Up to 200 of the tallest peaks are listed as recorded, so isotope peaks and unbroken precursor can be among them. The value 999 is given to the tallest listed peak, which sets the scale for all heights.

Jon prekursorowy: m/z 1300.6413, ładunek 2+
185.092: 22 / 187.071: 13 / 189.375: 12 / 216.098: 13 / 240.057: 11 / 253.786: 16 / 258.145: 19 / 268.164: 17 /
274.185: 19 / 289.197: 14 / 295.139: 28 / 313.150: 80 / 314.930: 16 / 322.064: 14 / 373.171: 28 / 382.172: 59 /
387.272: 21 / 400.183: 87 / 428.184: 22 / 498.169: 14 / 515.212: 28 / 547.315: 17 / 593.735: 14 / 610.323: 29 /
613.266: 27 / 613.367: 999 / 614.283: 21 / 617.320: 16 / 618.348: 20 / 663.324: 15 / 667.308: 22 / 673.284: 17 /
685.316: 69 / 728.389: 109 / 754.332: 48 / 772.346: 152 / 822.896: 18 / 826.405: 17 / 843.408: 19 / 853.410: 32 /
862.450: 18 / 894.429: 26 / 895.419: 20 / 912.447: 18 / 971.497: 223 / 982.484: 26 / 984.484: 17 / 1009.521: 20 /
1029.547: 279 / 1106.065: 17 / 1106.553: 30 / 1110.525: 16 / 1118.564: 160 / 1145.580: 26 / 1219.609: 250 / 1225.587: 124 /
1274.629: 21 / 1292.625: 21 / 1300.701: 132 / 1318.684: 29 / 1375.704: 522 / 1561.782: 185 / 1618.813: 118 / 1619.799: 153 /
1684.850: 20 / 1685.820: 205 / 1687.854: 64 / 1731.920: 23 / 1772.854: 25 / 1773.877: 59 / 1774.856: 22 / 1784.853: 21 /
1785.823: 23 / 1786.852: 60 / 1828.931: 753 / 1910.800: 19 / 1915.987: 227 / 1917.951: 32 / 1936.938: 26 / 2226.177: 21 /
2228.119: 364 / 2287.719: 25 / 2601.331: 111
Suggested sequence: SAVDPSQSPLGWGVTFGWDPELVR
Match probability: 99%
Modifications: none; Mass error: -1.0 ppm; Explained intensity: 70%; Measured neutral mass: 2599.268 Da; Residues whose order the peaks leave open: S1-V3, P5-Q7, P9-L10, G17-W18, P20-E21, V23-R24
Annotated peaks: {"274.185": "y2 +VR", "387.272": "y3 +L", "613.367": "y5 +PE", "728.389": "y6 +D", "971.497": "y8 +GW", "1118.564": "y9 +F", "1219.609": "y10 +T", "1318.684": "y11 +V", "1375.704": "y12 +G", "1561.782": "y13 +W", "1618.813": "y14 +G", "1828.931": "y16 +PL", "1915.987": "y17 +S", "2228.119": "y20 +PSQ", "258.145": "b3 +SAV", "373.171": "b4 +D", "685.316": "b7 +PSQ", "772.346": "b8 +S", "982.484": "b10 +PL", "1225.587": "b12 +GW", "667.308": "b7-H2O", "754.332": "b8-H2O", "185.092": "int PS", "216.098": "int SQ", "268.164": "int PLG", "295.139": "int PSQ-H2O", "313.150": "int PSQ", "400.183": "int PSQS", "610.323": "int PSQSPL"}

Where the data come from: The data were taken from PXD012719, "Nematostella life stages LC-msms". Organism of origin: Nematostella vectensis. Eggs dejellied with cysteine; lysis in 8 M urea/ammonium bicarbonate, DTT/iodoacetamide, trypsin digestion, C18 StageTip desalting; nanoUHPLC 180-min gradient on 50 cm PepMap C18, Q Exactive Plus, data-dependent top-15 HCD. The protein sample was treated with trypsin for digestion. These are deconvoluted peaks, so an ion of higher charge, the precursor included, can appear at its 1+ m/z.